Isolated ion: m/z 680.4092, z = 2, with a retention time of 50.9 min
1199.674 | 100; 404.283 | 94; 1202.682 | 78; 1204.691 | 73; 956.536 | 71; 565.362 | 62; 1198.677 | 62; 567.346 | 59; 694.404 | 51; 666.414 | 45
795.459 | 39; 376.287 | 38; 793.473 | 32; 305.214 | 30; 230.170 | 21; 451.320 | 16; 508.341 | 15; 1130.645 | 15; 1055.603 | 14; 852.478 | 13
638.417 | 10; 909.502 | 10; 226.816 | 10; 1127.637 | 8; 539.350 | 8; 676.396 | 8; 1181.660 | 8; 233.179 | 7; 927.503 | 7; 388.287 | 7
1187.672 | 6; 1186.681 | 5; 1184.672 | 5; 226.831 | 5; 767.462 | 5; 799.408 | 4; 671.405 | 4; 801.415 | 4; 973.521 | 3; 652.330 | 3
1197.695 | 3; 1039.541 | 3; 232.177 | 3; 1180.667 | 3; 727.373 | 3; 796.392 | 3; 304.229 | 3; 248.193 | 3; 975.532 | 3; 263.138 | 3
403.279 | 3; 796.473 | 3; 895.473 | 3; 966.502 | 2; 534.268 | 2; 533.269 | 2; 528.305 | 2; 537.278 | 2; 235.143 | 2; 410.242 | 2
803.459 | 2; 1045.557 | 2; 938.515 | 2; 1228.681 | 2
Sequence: [+304.2071]-VYVEGGK[+304.2071]
Estimated confidence: 0.99
Alternative assignments: none
Modified residues: a TMTpro tag on the N-terminus and a TMTpro tag on K7 | Precursor mass error: -1.2 ppm | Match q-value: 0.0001 | Measured neutral mass: 1358.804 Da | Order taken from the database: none
Fragment matches:
* 451.320 = y1
* 508.341 = y2
* 565.362 = y3
* 694.404 = y4
* 793.473 = y5
* 956.536 = y6
* 404.283 = b1
* 567.346 = b2
* 666.414 = b3
* 795.459 = b4
* 852.478 = b5
* 909.502 = b6
* 676.396 = y4-18
* 376.287 = a1
* 539.350 = a2
* 638.417 = a3
* 767.462 = a4
* 671.405 = p-18^2
* 235.143 = internal-YV-28
* 263.138 = internal-YV
* 305.214 = tag ion

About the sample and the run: The sample is from Bdellovibrio bacteriovorus HD100. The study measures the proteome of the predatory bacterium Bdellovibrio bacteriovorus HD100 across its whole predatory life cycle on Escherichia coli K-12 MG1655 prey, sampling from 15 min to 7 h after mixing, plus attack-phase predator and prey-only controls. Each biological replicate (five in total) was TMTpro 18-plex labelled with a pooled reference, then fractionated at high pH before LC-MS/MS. Experimental condition: strain: HD100 and K-12 MG1655; material: cell pellet; genotype: wild type; medium: Ca/HEPES buffer. Proteins were subjected to digestion with trypsin. Measurements were performed with Orbitrap Fusion Lumos as the instrument.